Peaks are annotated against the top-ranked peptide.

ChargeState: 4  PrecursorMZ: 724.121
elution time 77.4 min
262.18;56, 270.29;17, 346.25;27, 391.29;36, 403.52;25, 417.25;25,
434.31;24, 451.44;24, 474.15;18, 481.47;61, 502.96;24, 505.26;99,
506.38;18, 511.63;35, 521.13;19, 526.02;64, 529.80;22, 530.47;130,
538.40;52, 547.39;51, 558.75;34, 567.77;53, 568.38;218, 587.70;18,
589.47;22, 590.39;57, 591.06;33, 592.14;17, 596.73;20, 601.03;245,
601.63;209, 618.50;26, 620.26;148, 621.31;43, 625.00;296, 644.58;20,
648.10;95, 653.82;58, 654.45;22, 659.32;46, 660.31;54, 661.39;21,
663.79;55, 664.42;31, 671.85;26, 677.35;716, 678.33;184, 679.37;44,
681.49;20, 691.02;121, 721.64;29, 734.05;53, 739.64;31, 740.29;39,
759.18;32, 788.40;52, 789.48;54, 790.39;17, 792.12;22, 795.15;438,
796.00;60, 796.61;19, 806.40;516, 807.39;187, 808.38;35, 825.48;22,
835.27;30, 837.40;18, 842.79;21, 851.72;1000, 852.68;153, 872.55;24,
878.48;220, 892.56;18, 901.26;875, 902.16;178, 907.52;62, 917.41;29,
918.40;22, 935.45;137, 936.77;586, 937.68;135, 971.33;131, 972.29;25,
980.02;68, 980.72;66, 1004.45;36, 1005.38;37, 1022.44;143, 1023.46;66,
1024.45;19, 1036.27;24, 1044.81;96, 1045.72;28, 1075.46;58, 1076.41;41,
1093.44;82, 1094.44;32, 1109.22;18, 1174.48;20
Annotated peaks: y2 at 262.18, y3 at 391.29, b1 at 434.31, y4 at 505.26, y4 13C at 506.38, y10 2+ at 547.39, b3 at 618.50, y5 at 620.26, y5 13C at 621.31, y6-H2O at 659.32, y6-NH3 at 660.31, y6-NH3 13C at 661.39, y6 at 677.35, y6 13C at 678.33, b8 2+ at 795.15, y7 at 806.40, y7 13C at 807.39, b9 2+ at 851.72, b10 2+ at 901.26, y8-H2O at 917.41, y8 at 935.45, b11 2+ at 936.77, b12-H2O 2+ at 971.33, y9-H2O at 1004.45, y9-NH3 at 1005.38, y9 at 1022.44, y9 13C at 1023.46, b13 2+ at 1044.81, y10 at 1093.44, y10 13C at 1094.44
Likeliest peptide: [+304.2054]-EALK[+304.2054]EFDFLVASEEGDNESR, 0.99
Precursor neutral mass: 2892.455 Da | Residues whose order the peaks leave open: A2-L3, K4-F8, S19-R20

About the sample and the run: The sample was prepared from Rattus rattus. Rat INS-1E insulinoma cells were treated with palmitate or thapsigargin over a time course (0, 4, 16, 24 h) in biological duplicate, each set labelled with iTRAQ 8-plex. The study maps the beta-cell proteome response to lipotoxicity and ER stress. Conditions of this sample: material: INS-1E insulinoma cells; strain: INS-1E. Digested with trypsin. Instrument used: LTQ Orbitrap Velos. Fragmentation used: CID. Fragment m/z values are accurate only to about 0.5.